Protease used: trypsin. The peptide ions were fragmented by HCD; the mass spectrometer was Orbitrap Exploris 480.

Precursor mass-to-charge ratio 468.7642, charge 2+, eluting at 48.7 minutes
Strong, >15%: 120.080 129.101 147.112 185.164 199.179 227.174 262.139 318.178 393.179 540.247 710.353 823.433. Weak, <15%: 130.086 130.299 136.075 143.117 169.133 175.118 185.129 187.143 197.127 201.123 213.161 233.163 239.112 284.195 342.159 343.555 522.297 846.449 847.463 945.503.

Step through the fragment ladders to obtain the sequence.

At charge 2+, a precursor m/z of 468.7642 gives a neutral mass of 935.514 Da.

From the C-terminus, the y series, with water plus one proton (19.018) as its origin:
y1 147.112: +128.094 = K
y2 262.139: +115.027 = D
y3 393.179: +131.040 = M
y4 540.247: +147.068 = F
y6 710.353: +170.106 = a gap, perhaps A + V, or G + L/I
y7 823.433: +113.080 = L/I
How far from the last y ion to MH+? 113.09 = L/I

b ions, from the N-terminus, starting at a proton (1.007):
b2 227.174: +226.167 = possibly L/I + L/I
b3 284.195: +57.021 = G

From b 284.195, y 540.247 and the neutral mass: 113.09 = L/I

Answer: the peptide is LIGLFMDK, with calculated mass 935.515 Da. Note that the steps do not separate L from I.

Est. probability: 99%
Ions assigned:
120.080  immonium F
129.101  y1-H2O
130.086  y1-NH3
147.112  y1
199.179  a2
227.174  b2
262.139  y2
284.195  b3
318.178  GLF internal
393.179  y3
540.247  y4
710.353  y6
823.433  y7